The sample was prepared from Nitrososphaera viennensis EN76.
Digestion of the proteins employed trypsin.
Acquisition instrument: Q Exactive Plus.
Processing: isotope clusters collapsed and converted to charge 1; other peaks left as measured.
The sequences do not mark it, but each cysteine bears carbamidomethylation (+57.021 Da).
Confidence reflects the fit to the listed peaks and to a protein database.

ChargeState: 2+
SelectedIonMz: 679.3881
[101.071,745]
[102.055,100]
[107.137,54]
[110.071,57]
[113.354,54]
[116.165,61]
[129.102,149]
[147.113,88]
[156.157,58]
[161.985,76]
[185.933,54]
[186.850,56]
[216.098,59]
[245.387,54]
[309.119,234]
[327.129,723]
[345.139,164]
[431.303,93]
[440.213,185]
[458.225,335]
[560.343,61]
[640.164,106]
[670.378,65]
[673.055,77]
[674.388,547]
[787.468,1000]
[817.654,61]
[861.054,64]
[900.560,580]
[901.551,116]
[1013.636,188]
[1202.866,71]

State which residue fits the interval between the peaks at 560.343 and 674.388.
The two peaks differ by 114.045; this matches asparagine (N), residue mass 114.043.

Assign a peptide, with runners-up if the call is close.
1. ESQLILNEGKVK, 99%

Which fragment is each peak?
101.071: imm. Q
102.055: a_1
129.102: y_1-H2O
147.113: y_1
216.098: internal SQ
327.129: b_3-H2O
345.139: b_3
431.303: y_4
440.213: b_4-H2O
458.225: b_4
560.343: y_5
670.378: p-H2O(2+)
674.388: y_6
787.468: y_7
900.560: y_8
1013.636: y_9

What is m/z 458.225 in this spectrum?
Identity of m/z 458.225: b_4 - the first 4 residues (ESQL), charge 1+.

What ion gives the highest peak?
You are looking at y_7 at m/z 787.468, which corresponds to the last 7 residues (LNEGKVK), charge 1+.